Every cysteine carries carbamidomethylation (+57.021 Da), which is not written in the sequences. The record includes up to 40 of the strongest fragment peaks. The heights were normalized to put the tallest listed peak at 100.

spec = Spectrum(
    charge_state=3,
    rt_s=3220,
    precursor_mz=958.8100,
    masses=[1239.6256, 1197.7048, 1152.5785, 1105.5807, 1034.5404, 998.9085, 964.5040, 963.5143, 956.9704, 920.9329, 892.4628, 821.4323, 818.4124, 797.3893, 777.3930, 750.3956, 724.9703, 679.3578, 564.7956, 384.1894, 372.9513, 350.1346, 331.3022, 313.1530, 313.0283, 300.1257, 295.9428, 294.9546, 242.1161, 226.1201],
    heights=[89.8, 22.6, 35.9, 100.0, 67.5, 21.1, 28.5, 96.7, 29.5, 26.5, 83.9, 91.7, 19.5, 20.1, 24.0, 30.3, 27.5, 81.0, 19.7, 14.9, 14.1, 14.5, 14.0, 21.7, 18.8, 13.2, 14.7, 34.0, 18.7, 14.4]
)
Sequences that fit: {"SPGAAYAGLHNISPQM(ox)SAAAAAAAAAAAYGR": "probable"}
Modified residues: oxidation on M16; Elemental formula: C123H192N38O40S; Mass error: +7.1 ppm; Intensity explained: 73%; Source protein: Transducin-like enhancer protein 4 (TLE4, Q04727); Taxon: Homo sapiens; Residues whose order the peaks leave open: S1-G3, Y6-I12, P14-A18, A25-R31
Fragment assignments: internal PQ (226.12), b3 (242.12), b4 (313.15), b5 (384.19), y7 (679.36), y8 (750.40), b16-H2O^2 (797.39), y18^2 (818.41), y9 (821.43), y10 (892.46), b19^2 (920.93), y11 (963.51), y12 (1034.54), y13 (1105.58), b12 (1152.58), b13 (1239.63)

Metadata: Species: Homo sapiens. Fragmented by HCD.